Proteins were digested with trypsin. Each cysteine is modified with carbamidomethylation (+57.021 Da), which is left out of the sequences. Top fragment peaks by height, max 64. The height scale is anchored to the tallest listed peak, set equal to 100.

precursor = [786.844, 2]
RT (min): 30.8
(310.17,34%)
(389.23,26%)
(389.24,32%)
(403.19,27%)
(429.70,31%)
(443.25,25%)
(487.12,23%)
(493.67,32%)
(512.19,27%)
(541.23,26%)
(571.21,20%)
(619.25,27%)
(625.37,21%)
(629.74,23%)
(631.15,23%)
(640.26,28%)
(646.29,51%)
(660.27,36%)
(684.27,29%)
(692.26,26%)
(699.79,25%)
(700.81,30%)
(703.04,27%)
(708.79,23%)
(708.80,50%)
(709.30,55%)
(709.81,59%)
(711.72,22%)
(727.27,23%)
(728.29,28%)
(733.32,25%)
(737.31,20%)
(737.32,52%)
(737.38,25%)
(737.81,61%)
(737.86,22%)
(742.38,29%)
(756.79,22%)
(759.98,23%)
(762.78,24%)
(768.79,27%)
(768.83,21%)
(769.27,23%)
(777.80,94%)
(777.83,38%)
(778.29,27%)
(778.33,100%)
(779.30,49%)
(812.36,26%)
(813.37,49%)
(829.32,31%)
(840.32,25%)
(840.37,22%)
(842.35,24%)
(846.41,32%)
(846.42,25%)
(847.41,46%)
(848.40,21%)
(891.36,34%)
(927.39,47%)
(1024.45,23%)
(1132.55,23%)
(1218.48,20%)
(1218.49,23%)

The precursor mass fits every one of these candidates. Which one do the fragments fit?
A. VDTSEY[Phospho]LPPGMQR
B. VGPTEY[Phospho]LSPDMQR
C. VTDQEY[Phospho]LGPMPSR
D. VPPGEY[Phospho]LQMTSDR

Option B, VGPTEY[Phospho]LSPDMQR. Matched b and y ion counts: 1 for A, 11 for B, 1 for C and 3 for D.

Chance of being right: 95%
Peak annotations:
778.33 → p-NH3++
646.29 → y5+
927.39 → b8+
777.83 → p-H2O++
660.27 → y10++
846.41 → y7+
728.29 → y12-H2O++
812.36 → a7+
699.79 → y11-H2O++
733.32 → y6+
1024.45 → b9+
1218.49 → y9+
727.27 → b6+
708.79 → y11++
840.37 → b7+
737.86 → p-H3PO4++
737.31 → y12++